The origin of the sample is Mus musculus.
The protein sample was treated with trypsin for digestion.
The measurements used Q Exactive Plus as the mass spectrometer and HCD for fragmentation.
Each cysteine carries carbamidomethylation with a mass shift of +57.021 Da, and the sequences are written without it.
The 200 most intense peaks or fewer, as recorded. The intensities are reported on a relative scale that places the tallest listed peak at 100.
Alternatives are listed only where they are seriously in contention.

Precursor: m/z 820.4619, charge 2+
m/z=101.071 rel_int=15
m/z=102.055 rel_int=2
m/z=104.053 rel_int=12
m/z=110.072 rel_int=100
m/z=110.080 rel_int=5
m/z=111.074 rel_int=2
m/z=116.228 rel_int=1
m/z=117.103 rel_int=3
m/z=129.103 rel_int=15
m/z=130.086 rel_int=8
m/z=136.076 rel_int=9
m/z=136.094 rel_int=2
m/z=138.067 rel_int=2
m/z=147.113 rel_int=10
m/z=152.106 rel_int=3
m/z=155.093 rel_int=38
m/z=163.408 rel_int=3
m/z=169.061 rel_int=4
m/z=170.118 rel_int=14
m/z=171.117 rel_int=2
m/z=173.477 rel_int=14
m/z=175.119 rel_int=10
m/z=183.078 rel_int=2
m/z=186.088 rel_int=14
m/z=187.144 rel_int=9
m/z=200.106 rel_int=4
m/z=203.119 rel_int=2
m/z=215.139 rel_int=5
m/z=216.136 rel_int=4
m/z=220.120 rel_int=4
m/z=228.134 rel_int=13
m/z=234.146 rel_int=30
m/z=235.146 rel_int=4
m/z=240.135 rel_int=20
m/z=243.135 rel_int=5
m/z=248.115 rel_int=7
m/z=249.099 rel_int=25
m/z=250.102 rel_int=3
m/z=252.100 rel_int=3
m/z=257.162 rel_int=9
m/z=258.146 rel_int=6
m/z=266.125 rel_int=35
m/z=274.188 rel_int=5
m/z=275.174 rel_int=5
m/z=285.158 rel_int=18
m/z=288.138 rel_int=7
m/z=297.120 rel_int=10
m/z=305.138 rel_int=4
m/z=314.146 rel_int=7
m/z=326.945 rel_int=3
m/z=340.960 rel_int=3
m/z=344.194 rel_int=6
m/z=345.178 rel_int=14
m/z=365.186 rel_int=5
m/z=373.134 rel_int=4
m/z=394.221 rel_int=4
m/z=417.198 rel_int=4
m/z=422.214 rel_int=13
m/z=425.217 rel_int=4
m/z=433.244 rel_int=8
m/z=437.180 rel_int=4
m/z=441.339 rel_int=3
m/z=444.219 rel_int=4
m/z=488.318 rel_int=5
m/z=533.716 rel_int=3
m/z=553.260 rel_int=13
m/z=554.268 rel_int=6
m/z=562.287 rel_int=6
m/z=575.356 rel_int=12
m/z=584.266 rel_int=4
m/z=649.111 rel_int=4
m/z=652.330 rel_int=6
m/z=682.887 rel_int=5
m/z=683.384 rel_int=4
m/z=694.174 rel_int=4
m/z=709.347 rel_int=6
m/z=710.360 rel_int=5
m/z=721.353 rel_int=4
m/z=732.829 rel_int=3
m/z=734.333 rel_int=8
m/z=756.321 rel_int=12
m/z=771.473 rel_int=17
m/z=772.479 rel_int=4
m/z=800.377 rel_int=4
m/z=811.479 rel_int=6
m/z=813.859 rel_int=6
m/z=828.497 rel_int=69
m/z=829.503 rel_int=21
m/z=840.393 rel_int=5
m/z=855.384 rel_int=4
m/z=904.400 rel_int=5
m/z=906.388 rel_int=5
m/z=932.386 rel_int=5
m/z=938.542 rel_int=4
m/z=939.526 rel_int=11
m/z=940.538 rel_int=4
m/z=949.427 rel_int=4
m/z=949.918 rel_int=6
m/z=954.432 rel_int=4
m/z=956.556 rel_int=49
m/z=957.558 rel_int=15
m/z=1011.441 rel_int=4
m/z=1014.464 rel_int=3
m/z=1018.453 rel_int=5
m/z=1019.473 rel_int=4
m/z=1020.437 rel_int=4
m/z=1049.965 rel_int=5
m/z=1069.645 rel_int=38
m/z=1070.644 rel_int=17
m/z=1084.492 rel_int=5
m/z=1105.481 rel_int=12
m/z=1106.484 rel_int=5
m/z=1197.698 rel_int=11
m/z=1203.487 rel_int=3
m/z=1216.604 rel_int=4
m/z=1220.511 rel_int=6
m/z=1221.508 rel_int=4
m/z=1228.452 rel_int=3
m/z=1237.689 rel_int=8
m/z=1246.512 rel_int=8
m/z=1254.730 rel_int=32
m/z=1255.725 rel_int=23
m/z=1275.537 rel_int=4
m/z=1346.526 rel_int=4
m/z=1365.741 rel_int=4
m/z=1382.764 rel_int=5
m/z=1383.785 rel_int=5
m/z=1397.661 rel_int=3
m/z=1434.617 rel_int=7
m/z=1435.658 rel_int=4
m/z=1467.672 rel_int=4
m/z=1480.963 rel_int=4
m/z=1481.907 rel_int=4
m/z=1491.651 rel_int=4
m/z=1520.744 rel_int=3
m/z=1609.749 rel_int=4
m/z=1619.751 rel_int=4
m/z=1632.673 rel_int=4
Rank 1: GTVQGQLQGPVSK(hib)VR
Certainty: highly likely, 90%
Alternative assignments: n/a
Mods: hydroxyisobutyrylation on K13; Calculated monoisotopic mass: 1638.9053 Da; Precursor mass error: +2.4 ppm; Protein: Acylphosphatase-1 (Acyp1, P56376)
Peak identities:
101.071,imm. Q
175.119,y1+
240.135,b3-H2O+
257.162,y2-NH3+
258.146,b3+
274.188,y2+
285.158,internal-VQG
314.146,internal-QGQ
425.217,b5-H2O+
488.318,y3+
575.356,y4+
682.887,y12-H2O++
683.384,y12-H2O++ 13C
771.473,y6+
772.479,y6+ 13C
811.479,y7-NH3+
828.497,y7+
829.503,y7+ 13C
938.542,y8-H2O+
939.526,y8-NH3+
956.556,y8+
957.558,y8+ 13C
1069.645,y9+
1070.644,y9+ 13C
1197.698,y10+
1237.689,y11-NH3+
1254.730,y11+
1255.725,y11+ 13C
1365.741,y12-NH3+
1382.764,y12+